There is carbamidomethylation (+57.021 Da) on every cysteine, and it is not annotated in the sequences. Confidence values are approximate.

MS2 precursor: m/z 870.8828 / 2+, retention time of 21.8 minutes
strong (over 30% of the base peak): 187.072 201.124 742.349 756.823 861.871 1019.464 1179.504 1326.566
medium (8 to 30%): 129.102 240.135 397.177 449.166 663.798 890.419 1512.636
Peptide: EVGEFCETNRENEK, 90%
PTMs: only the fixed ones; Molecular formula: C70H109N21O29S; Theoretical neutral mass: 1739.7421 Da; Error: +5.1 ppm; Backbone bonds with an ion: 5 of 13; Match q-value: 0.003; From protein: 3-methylmercaptopropionyl-CoA dehydrogenase (BruAb2_0437, Q578S3); Stretches of unproven order: E1-V2, G3-E4, T8-K14
Explained peaks:
756.823: y12^2
861.871: precursor-H2O^2
201.124: a2
187.072: internal GE
1179.504: y9
1326.566: y10
1019.464: y8
890.419: y7
397.177: b4-H2O
1512.636: y12
129.102: y1-H2O
663.798: y10^2

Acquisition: Species of origin: Brucella abortus. Sample conditions: strain: 104-M; material: cells. Protease used: trypsin. These spectra were measured on Q Exactive.